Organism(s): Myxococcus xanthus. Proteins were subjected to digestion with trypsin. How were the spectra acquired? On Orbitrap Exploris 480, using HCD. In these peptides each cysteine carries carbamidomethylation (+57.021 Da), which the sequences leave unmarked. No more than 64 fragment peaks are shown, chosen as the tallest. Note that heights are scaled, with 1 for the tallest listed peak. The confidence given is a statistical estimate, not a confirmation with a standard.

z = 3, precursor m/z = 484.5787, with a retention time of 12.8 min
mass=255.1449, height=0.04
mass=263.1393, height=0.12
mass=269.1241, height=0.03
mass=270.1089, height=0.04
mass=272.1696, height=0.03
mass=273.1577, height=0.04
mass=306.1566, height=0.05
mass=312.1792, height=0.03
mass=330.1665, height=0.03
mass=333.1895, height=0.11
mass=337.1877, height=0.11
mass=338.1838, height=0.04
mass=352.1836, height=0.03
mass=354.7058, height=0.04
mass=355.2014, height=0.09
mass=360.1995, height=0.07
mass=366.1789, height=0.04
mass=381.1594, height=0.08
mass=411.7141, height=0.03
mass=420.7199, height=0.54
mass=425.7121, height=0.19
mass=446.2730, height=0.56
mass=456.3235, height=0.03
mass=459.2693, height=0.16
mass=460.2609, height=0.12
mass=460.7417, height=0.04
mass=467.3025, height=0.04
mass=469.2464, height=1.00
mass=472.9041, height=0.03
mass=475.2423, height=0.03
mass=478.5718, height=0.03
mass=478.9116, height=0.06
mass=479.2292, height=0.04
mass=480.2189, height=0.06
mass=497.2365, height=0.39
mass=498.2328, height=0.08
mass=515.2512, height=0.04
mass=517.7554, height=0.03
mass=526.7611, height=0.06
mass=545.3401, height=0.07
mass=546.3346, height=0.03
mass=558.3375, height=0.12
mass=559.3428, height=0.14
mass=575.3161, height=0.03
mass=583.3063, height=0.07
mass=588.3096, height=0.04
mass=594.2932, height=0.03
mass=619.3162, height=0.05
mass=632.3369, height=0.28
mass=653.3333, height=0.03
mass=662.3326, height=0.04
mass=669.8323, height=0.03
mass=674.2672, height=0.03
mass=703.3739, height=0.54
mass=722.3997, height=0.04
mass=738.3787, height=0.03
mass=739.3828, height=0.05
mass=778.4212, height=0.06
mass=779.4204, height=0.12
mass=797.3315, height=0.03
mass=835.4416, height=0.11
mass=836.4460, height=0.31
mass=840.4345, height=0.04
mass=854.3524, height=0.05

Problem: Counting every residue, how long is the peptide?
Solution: Residues: 14.

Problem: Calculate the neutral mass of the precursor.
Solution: That works out to 1450.714 Da: (m/z − 1.00728) × 3.

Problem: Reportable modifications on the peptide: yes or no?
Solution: Nope.

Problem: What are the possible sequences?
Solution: QGTLDPHAGEIASR (near certain)

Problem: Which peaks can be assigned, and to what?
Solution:
- b3-H2O, 269.1241
- b3-NH3, 270.1089
- int. PHA, 306.1566
- int. TLD, 330.1665
- y3, 333.1895
- b7-H2O++, 366.1789
- y8-H2O++, 411.7141
- y8++, 420.7199
- y4, 446.2730
- y9++, 469.2464
- precursor-H2O+++, 478.5718
- b5-H2O, 497.2365
- b5, 515.2512
- y10-H2O++, 517.7554
- y10++, 526.7611
- y5, 575.3161
- y11++, 583.3063
- b6-H2O, 594.2932
- y6, 632.3369
- y13-H2O++, 653.3333
- y13++, 662.3326
- y7, 703.3739
- y8, 840.4345
Another precursor seems to contribute: MGGYVVQGR/2 at m/z 483.75, with y3 360.1995, y4 459.2693, y5 558.3375, y7 778.4212, y8 835.4416